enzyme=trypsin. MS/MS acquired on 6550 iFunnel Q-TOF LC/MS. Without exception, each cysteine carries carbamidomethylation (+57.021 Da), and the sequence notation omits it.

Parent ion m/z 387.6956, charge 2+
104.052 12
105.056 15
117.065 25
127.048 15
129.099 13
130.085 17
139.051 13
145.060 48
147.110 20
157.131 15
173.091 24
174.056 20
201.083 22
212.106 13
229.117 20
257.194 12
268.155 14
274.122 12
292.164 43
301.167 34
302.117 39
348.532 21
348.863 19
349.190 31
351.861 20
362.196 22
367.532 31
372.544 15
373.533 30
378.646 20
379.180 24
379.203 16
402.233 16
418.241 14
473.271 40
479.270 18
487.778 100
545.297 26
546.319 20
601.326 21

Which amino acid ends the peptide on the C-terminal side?
Lysine, K.

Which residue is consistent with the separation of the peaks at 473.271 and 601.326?
The peaks are 128.055 apart, matching glutamine (Q) with residue mass 128.059.

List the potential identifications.
[Acetyl]-MQPASAK
Estimated confidence: good

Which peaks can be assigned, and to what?
immonium M 104.05; y1-NH3 130.09; y1 147.11; b1 174.06; a2 274.12; y6-H2O++ 292.16; y6++ 301.17; b2 302.12; precursor-NH3++ 379.18; y5 473.27; y6 601.33

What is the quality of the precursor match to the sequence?
Theoretical m/z = 387.6944, thus error = +3.2 ppm.

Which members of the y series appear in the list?
y1, y5 and y6.

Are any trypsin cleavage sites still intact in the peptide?
None present.